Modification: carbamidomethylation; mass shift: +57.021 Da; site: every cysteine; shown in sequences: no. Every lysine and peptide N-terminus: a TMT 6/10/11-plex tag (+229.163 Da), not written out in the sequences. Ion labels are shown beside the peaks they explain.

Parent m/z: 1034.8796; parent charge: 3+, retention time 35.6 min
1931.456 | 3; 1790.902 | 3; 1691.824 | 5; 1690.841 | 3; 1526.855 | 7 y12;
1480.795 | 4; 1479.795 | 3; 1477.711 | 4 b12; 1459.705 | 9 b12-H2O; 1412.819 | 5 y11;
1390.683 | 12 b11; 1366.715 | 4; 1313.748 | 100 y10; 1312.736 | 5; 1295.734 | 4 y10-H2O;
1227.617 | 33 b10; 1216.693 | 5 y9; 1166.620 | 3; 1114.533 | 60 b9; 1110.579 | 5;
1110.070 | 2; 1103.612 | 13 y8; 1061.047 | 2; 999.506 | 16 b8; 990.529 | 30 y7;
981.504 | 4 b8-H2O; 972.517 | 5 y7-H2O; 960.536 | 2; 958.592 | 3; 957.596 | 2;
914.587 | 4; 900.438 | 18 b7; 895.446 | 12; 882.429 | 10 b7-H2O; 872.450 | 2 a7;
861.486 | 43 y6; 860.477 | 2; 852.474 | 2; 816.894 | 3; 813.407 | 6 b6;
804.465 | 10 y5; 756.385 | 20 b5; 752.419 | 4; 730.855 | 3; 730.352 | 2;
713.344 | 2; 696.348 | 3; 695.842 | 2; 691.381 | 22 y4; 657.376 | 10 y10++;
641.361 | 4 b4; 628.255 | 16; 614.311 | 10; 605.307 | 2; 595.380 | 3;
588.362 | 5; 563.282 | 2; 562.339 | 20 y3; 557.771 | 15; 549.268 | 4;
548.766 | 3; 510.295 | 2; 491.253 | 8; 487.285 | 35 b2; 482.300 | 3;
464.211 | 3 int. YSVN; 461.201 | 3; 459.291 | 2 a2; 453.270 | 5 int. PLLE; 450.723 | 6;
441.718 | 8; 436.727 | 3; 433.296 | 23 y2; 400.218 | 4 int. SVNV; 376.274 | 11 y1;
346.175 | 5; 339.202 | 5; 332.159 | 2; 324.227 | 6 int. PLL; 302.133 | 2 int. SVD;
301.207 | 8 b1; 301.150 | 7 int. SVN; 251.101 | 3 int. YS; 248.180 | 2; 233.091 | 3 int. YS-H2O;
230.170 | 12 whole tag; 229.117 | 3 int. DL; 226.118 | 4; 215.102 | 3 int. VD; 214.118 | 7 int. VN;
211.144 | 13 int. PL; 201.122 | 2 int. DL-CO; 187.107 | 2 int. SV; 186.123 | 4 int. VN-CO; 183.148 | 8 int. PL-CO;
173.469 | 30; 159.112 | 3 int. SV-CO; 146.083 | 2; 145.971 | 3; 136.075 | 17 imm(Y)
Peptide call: AWPGDGSVDLYSVNVPLLEGLEEGK (confidence 99%)
Elemental formula: C135[13C]8H222N30[15N]2O44 | Calculated mass: 3101.6327 Da | Error: -5.1 ppm | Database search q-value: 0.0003 | Protein match: Tubulin-tyrosine ligase-like protein (CTHT_0042910, G0SAN5) | Protein positions: 209-233 | Taxon: Chaetomium thermophilum | Observed mass: 3101.617 Da

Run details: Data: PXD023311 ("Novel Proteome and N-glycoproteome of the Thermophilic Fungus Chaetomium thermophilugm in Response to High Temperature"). The sample material stems from Thermochaetoides thermophila. The sample: strain: CGMCC 3.17990; material: mycelium; medium: CCM medium; time: 3 days growth; temperature: 30, 50 and 55 °C mixed in one TMT set; fraction: 18. Digestion: trypsin. Note that the data were acquired on Q Exactive Plus with HCD fragmentation.